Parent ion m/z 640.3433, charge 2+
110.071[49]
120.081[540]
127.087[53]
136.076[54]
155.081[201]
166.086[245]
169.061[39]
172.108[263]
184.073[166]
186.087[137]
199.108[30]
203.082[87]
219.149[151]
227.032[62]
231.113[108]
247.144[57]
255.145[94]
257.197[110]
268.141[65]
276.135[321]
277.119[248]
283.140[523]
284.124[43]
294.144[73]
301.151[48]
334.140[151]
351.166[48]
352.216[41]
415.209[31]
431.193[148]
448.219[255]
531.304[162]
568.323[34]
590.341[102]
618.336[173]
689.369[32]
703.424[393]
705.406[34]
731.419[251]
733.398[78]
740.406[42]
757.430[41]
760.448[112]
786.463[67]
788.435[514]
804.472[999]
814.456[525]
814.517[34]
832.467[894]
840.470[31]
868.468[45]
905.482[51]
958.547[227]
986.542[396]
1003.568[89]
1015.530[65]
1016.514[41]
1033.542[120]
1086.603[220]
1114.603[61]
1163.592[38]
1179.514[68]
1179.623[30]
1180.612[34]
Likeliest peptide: VFQRSLTPGQF, probability 0.99
Modifications: none; Formula: C59H90N16O16; Precursor mass error: -0.0 ppm; Intensity explained: 76%; Cleavages seen: 10 of 10; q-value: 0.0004; Protein: UDP-GlcNAc:betaGal beta-1,3-N-acetylglucosaminyltransferase 7 (B3GNT7, Q8NFL0); Order taken from the database: none
Fragment matches: 120.08 [immonium F] | 127.09 [internal-PG-CO] | 155.08 [internal-PG] | 166.09 [y1] | 186.09 [internal-GQ] | 199.11 [internal-TP] | 219.15 [a2] | 247.14 [b2] | 276.14 [y2-H2O] | 277.12 [y2-NH3] | 283.14 [internal-PGQ] | 294.14 [y2] | 334.14 [y3-NH3] | 351.17 [y3] | 431.19 [y4-NH3] | 448.22 [y4] | 531.30 [b4] | 590.34 [a5] | 618.34 [b5] | 703.42 [a6] | 731.42 [b6] | 804.47 [a7] | 814.46 [b7-H2O] | 832.47 [b7] | 905.48 [y8] | 958.55 [a9] | 986.54 [b9] | 1015.53 [y9-H2O] | 1016.51 [y9-NH3] | 1033.54 [y9] | 1086.60 [a10] | 1114.60 [b10] | 1163.59 [y10-NH3] | 1180.61 [y10]

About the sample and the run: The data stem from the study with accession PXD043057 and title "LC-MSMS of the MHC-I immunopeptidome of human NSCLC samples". The sample comes from Homo sapiens. Undigested sample; no protease applied. MS/MS acquired on orbitrap.